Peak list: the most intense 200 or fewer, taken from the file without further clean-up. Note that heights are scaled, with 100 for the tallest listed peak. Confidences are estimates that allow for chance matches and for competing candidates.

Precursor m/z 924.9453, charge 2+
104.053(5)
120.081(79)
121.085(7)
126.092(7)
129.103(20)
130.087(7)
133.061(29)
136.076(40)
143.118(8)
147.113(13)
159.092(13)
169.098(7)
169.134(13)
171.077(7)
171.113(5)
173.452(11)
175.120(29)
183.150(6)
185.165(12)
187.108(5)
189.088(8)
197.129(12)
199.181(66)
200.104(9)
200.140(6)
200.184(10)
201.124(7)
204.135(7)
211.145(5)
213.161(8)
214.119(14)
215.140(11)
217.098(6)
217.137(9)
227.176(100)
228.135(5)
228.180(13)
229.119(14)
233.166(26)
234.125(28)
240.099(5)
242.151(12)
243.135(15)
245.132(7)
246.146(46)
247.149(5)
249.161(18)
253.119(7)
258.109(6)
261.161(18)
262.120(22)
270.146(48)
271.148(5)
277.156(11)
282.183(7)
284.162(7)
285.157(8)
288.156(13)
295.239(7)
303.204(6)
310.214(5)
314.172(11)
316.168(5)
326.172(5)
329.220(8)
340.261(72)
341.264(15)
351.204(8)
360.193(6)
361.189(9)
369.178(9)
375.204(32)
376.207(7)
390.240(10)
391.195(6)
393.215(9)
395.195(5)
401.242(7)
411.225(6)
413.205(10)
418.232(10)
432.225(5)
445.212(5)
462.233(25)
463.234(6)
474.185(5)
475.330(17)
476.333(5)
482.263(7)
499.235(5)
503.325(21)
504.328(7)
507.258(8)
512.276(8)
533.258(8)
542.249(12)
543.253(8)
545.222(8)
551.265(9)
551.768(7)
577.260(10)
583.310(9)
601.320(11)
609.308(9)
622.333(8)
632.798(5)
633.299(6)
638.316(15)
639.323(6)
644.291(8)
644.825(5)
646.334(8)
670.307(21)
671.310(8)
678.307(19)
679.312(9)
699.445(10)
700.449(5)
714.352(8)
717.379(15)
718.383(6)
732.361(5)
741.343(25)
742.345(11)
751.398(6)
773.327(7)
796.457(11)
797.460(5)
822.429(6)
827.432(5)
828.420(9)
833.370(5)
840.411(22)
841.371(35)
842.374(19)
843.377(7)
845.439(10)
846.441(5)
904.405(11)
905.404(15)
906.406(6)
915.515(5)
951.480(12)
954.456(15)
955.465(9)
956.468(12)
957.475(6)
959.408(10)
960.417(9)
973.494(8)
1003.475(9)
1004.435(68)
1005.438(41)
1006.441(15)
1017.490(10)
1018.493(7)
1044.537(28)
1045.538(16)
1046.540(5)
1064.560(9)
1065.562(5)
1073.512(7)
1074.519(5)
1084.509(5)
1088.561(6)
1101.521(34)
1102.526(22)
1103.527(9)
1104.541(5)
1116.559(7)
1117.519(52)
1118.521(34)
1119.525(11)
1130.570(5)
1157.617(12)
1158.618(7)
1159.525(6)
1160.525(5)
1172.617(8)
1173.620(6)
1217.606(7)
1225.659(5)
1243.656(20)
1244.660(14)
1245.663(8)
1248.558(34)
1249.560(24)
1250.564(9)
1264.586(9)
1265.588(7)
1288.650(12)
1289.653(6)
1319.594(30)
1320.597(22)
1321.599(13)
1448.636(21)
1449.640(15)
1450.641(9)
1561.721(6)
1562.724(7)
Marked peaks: 104.053 (Imm-M), 136.076 (Imm-Y), 171.077 (b2-H2O), 175.120 (y1), 189.088 (b2), 270.146 (b3-H2O), 271.148 (b3-H2O isotope), 288.156 (b3), 314.172 (internal-LEA), 316.168 (internal-AML), 391.195 (y3), 401.242 (b4), 445.212 (internal-LEAM), 462.233 (y4), 463.234 (y4 isotope), 512.276 (b5-H2O), 577.260 (y5), 583.310 (b6-H2O), 601.320 (b6), 678.307 (y6), 679.312 (y6 isotope), 714.352 (b7-H2O), 732.361 (b7), 827.432 (b8-H2O), 841.371 (y7), 842.374 (y7 isotope), 843.377 (y7 2nd isotope), 845.439 (b8), 846.441 (b8 isotope), 1004.435 (y8), 1005.438 (y8 isotope), 1006.441 (y8 2nd isotope), 1117.519 (y9), 1118.521 (y9 isotope), 1119.525 (y9 2nd isotope), 1248.558 (y10), 1249.560 (y10 isotope), 1250.564 (y10 2nd isotope), 1319.594 (y11), 1320.597 (y11 isotope), 1321.599 (y11 2nd isotope), 1448.636 (y12), 1449.640 (y12 isotope), 1450.641 (y12 2nd isotope), 1561.721 (y13), 1562.724 (y13 isotope)
Candidate: TSVLEAMLYYTDATDR, probability 0.90
Modified residues: none; Calculated monoisotopic mass: 1847.8611 Da; Precursor error: +8.1 ppm; Intensity explained: 30%; Backbone bonds with an ion: 13 of 15; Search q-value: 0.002; Precursor neutral mass: 1847.876 Da; Order not fixed by the main ion series: T1-S2, T14-D15

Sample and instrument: Proteolysis was carried out with trypsin. Instrument: Orbitrap Fusion Lumos; fragmentation: HCD.